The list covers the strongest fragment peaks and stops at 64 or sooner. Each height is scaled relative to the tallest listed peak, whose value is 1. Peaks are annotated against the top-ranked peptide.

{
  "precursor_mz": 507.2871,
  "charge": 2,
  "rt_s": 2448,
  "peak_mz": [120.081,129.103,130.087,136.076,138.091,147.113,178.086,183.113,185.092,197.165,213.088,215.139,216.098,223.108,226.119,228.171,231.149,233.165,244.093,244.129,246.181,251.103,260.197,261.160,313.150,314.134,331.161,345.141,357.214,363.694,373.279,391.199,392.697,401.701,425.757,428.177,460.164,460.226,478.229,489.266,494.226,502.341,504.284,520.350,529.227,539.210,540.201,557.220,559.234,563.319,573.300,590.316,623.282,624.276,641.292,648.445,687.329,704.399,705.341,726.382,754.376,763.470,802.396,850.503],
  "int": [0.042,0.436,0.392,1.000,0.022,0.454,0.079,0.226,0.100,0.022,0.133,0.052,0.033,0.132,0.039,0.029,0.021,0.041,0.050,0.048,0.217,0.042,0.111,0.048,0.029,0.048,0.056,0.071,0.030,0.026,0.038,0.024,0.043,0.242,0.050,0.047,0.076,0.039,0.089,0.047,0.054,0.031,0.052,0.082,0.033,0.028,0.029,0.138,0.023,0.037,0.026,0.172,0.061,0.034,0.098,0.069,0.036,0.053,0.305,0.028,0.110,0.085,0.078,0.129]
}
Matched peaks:
147.113  y1
260.197  y2
373.279  y3
520.350  y4
648.445  y5
763.470  y6
850.503  y7
425.757  y7(2+)
251.103  b2
494.226  b4
641.292  b5
754.376  b6
129.103  y1-H2O
130.087  y1-NH3
502.341  y4-H2O
623.282  b5-H2O
223.108  a2
726.382  a6
233.165  internal FI-CO
244.129  internal DK
261.160  internal FI
313.150  internal SDK-H2O
331.161  internal SDK
391.199  internal DKF
478.229  internal SDKF
504.284  internal DKFI
120.081  immonium F
136.076  immonium Y
Leading candidate: YSDKFIIK
Match probability: 0.99
PTMs: none; Intensity explained: 59%; Bond coverage: 7 of 7; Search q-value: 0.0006; Observed mass: 1012.560 Da; Residues whose order the peaks leave open: none

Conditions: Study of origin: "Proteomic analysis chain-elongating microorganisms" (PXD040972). Sample conditions: organism: Clostridium kluyveri-dominated enrichment culture; material: cell pellet; medium: mineral medium. The protease used was trypsin. The mass spectrometer used was Q Exactive, with HCD as the fragmentation method.